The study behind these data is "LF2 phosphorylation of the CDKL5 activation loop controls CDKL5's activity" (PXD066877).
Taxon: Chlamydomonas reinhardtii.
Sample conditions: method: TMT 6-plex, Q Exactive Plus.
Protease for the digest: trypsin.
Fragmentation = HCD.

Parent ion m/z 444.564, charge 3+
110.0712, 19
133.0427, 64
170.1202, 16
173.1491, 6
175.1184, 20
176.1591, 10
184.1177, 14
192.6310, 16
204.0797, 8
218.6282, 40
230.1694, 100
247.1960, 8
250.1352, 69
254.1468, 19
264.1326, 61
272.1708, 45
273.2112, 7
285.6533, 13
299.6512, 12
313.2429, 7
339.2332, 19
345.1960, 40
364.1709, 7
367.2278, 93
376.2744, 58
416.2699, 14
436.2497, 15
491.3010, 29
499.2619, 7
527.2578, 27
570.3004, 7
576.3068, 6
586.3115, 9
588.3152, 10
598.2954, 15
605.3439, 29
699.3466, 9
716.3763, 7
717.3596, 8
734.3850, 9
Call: [+229.1629]-HC[+57.0215]AENDK[+229.1629]
Conf.: 99%
Formula: C49[13C]8H92N14[15N]2O18S; Monoisotopic mass: 1330.6705 Da; Cleavages seen: 6 of 6; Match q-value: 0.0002; Species: Chlamydomonas reinhardtii
Annotated peaks:
110.0712,immonium H
133.0427,immonium C(cam)
184.1177,b1++
230.1694,cleaved tag
264.1326,b2++
299.6512,b3++
339.2332,a1
364.1709,b4++
367.2278,b1
376.2744,y1
491.3010,y2
499.2619,a2
527.2578,b2
570.3004,a3
588.3152,y3-NH3
598.2954,b3
605.3439,y3
716.3763,y4-H2O
717.3596,y4-NH3
734.3850,y4